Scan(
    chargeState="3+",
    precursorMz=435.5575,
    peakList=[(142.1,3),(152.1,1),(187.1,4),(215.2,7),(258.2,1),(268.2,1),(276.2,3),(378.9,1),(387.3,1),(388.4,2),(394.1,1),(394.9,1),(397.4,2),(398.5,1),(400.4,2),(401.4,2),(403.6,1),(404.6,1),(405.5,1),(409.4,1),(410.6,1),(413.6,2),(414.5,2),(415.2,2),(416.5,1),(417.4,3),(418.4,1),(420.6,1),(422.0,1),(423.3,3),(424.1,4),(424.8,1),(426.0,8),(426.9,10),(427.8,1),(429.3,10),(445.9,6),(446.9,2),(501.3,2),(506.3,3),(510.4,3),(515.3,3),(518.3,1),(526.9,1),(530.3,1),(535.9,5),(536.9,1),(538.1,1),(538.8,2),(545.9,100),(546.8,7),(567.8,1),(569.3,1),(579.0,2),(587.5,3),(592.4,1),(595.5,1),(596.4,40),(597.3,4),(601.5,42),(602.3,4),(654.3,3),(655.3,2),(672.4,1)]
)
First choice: LTAEDKELEEK - near certain, 99%
Modified residues: none; Theoretical neutral mass: 1303.6507 Da; Error: -0.0 ppm; Matched intensity: 50%; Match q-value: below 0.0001
Annotation: 187.1: a2+ | 215.2: b2+ | 276.2: y2+ | 445.9: y7++ | 510.4: y8++ | 515.3: b9++ | 545.9: y9++ | 596.4: y10++

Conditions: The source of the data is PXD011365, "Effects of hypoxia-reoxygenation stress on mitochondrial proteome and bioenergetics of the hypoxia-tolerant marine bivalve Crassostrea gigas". Taxon: Magallana gigas. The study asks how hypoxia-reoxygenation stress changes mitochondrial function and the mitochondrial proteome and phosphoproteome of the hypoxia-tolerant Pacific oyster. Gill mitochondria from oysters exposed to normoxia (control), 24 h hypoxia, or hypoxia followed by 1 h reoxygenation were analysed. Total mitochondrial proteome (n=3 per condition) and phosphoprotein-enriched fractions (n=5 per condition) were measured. Sample conditions: material: gill mitochondria; extract: phosphoprotein-enriched mitochondrial proteins. Peptides were generated by digestion with trypsin. Expect fragment mass errors of up to 0.5 m/z.